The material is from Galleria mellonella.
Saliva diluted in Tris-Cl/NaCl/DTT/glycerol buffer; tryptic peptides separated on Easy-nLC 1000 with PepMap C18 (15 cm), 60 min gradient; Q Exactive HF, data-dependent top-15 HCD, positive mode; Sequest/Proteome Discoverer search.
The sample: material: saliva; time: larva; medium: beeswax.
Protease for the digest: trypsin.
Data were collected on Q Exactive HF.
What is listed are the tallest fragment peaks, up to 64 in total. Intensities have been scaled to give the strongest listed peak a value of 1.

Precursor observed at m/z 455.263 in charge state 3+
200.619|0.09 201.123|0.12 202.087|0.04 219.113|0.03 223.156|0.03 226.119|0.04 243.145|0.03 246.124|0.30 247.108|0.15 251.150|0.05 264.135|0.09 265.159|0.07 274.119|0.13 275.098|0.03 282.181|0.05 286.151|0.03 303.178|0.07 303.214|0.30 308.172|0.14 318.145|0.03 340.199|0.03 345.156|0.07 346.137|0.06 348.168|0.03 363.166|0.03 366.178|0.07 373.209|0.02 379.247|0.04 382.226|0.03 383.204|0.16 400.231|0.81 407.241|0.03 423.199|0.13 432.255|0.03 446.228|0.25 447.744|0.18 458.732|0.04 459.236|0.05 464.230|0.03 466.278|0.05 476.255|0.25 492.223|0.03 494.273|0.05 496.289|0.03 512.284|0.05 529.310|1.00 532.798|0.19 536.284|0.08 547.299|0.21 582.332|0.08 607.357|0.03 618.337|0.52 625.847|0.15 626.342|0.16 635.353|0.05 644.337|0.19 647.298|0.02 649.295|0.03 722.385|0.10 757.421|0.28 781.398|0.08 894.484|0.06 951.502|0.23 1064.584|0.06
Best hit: LSVIGHLDPEKR
Reliability: confident, 99%
Mods: none
Formula: C60H102N18O18
Calculated monoisotopic mass: 1362.7619 Da
Matched intensity: 48%
Backbone bonds with an ion: 10 of 11
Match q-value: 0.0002
Precursor neutral mass: 1362.767 Da
What each peak is: 201.123 (b2), 223.156 (internal HL-28), 251.150 (internal HL), 265.159 (y4^2+), 282.181 (b3-18), 303.214 (y2), 308.172 (internal IGH), 366.178 (internal HLD), 407.241 (internal VIGH), 423.199 (internal GHLD), 432.255 (y3), 447.744 (y7^2+), 476.255 (y8^2+), 512.284 (y4-17), 529.310 (y4), 532.798 (y9^2+), 582.332 (y10^2+), 607.357 (b6), 625.847 (y11^2+), 644.337 (y5), 757.421 (y6), 894.484 (y7), 951.502 (y8), 1064.584 (y9)